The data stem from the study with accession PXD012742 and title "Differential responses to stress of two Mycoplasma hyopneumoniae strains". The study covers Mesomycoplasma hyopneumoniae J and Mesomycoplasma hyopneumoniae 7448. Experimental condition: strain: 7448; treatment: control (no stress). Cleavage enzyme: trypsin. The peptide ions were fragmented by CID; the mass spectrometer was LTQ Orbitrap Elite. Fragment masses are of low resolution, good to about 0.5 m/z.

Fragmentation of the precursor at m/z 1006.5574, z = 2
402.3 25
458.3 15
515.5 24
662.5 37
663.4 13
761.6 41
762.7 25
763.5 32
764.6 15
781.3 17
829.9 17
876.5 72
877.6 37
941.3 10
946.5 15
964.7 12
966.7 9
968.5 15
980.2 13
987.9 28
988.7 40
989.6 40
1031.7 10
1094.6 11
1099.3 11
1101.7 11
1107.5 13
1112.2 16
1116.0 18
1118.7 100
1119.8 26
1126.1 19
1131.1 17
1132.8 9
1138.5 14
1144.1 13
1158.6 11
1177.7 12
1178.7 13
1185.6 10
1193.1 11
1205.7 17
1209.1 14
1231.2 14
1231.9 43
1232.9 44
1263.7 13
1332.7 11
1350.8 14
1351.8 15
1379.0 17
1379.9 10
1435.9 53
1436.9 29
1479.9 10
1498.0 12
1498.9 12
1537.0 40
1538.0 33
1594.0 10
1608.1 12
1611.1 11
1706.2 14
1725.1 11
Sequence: SFGLATGFLIEDVFLLNR, 99%
Chemical formula: C95H146N22O26 | Calculated mass: 2011.0779 Da | Precursor error: +11.1 ppm | Cleavages seen: 11 of 17 | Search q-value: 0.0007 | Protein match: Thiol peroxidase (tpx, Q4AAN4) | Residues: 109-126
Peak assignments:
402.3 25 y3
458.3 15 b5-H2O
515.5 24 y4
662.5 37 y5
663.4 13 y5 M+1
761.6 41 y6
762.7 25 y6 M+1
763.5 32 b8-H2O
764.6 15 b8-H2O M+1
781.3 17 b8
829.9 17 ?
876.5 72 y7
877.6 37 y7 M+1
941.3 10 ?
946.5 15 ?
964.7 12 ?
966.7 9 ?
968.5 15 ?
980.2 13 ?
987.9 28 ?
988.7 40 ?
989.6 40 b10-H2O
1031.7 10 ?
1094.6 11 ?
1099.3 11 ?
1101.7 11 y9-NH3
1107.5 13 ?
1112.2 16 ?
1116.0 18 ?
1118.7 100 y9
1119.8 26 y9 M+1
1126.1 19 ?
1131.1 17 ?
1132.8 9 ?
1138.5 14 ?
1144.1 13 ?
1158.6 11 ?
1177.7 12 ?
1178.7 13 ?
1185.6 10 ?
1193.1 11 ?
1205.7 17 ?
1209.1 14 ?
1231.2 14 ?
1231.9 43 y10
1232.9 44 ?
1263.7 13 ?
1332.7 11 b13-H2O
1350.8 14 b13
1351.8 15 b13 M+1
1379.0 17 y11
1379.9 10 y11 M+1
1435.9 53 y12
1436.9 29 y12 M+1
1479.9 10 b14-H2O
1498.0 12 b14
1498.9 12 b14 M+1
1537.0 40 y13
1538.0 33 y13 M+1
1594.0 10 ?
1608.1 12 y14
1611.1 11 b15
1706.2 14 ?
1725.1 11 ?